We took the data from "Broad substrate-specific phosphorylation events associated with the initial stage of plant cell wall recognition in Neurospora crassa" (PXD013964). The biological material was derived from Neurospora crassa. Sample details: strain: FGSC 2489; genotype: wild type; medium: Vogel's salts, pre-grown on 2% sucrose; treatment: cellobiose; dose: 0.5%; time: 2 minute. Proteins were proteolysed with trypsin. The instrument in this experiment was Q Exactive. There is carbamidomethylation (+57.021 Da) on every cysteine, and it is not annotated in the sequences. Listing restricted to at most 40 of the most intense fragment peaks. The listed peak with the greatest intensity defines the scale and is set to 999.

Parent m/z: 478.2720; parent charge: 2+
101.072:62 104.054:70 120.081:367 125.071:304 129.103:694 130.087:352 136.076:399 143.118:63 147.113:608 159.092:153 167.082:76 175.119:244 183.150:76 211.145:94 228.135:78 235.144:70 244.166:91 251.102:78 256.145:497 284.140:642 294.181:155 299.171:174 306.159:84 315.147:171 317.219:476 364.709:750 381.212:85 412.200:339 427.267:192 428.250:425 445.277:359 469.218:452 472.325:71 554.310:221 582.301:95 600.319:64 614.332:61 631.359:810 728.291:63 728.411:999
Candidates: {"GGLPWQGLK": "99%"}
PTMs: none; Molecular formula: C45H70N12O11; Mass error: +0.8 ppm; Explained intensity: 77%; Backbone bonds with an ion: 5 of 8; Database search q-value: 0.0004; Protein match: non-specific serine/threonine protein kinase (ck-1b, V5IKR9); Residues: 216-224; Protein's organism: Neurospora crassa; Neutral mass: 954.529 Da
Peak labels: {"imm Q": 101.07, "y1-H2O": 129.10, "y1-NH3": 130.09, "y1": 147.11, "imm W": 159.09, "int. LP-CO": 183.15, "int. LP": 211.15, "b3": 228.14, "int. PW-CO": 256.15, "int. PW": 284.14, "int. QGL": 299.17, "int. WQ": 315.15, "y3": 317.22, "y6++": 364.71, "int. PWQ": 412.20, "y4-H2O": 427.27, "y4-NH3": 428.25, "y4": 445.28, "int. PWQG": 469.22, "int. PWQGL": 582.30, "y5-NH3": 614.33, "y5": 631.36, "y6": 728.41}